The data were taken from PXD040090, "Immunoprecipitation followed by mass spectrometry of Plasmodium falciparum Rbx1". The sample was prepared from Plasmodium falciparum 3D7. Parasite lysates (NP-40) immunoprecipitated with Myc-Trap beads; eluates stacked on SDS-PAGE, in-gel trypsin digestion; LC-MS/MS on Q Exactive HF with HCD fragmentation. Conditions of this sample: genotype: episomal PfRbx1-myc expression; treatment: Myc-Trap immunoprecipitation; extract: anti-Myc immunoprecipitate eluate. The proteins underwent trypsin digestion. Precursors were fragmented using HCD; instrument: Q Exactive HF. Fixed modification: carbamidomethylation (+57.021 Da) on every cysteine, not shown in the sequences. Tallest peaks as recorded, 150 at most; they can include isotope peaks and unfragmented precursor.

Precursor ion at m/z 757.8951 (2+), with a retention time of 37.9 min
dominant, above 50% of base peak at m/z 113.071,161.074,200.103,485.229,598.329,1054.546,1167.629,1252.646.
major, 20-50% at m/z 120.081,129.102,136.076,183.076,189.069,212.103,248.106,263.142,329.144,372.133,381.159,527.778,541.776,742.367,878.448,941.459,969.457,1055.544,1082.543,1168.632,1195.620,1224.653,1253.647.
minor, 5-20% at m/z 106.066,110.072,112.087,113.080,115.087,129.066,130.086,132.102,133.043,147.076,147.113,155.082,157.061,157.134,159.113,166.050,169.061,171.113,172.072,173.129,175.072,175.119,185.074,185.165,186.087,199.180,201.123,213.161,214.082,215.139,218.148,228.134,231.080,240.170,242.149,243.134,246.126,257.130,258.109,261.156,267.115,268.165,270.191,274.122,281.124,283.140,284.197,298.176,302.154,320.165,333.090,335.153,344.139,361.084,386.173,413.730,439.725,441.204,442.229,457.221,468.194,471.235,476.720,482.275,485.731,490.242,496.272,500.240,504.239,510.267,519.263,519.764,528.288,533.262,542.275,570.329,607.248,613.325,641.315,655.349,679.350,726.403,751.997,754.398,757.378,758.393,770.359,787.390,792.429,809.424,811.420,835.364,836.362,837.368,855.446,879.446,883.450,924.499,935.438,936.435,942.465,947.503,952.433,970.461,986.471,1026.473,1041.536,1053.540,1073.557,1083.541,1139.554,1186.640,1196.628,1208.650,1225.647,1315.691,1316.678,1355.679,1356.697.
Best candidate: AQELRPNCLLGML (0.99)
Modified residues: only the fixed ones | Elemental formula: C64H111N19O19S2 | Calculated mass: 1513.7745 Da | Explained intensity: 46% | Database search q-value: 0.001 | From protein: Pyruvate kinase (PF3D7_0626800, C6KTA4) | Protein positions: 88-100 | Cleavage: one end was not made by the enzyme
Marked peaks: 1054.546 (a9) | 1167.629 (a10) | 1252.646 (b11) | 200.103 (b2) | 485.229 (b8++) | 598.329 (b5) | 969.457 (b8) | 1082.543 (b9) | 263.142 (y2) | 1224.653 (a11) | 1253.647 (b11 isotope) | 183.076 (b2-NH3) | 372.133 (internal PNC) | 329.144 (b3) | 1168.632 (a10 isotope) | 941.459 (a8) | 1055.544 (a9 isotope) | 1195.620 (b10) | 541.776 (b9++) | 132.102 (y1) | 1083.541 (b9 isotope) | 1225.647 (a11 isotope) | 485.731 (b8++ isotope) | 133.043 (immonium C(cam)) | 809.424 (b7) | 970.461 (b8 isotope) | 1196.628 (b10 isotope) | 1315.691 (y11) | 1186.640 (y10) | 476.720 (b8-NH3++) | 1073.557 (y9) | 302.154 (y3-H2O) | 533.262 (b9-NH3++) | 942.465 (a8 isotope) | 112.087 (immonium R-NH3) | 320.165 (y3) | 542.275 (b9++ isotope) | 442.229 (b4) | 284.197 (internal LLG) | 952.433 (b8-NH3)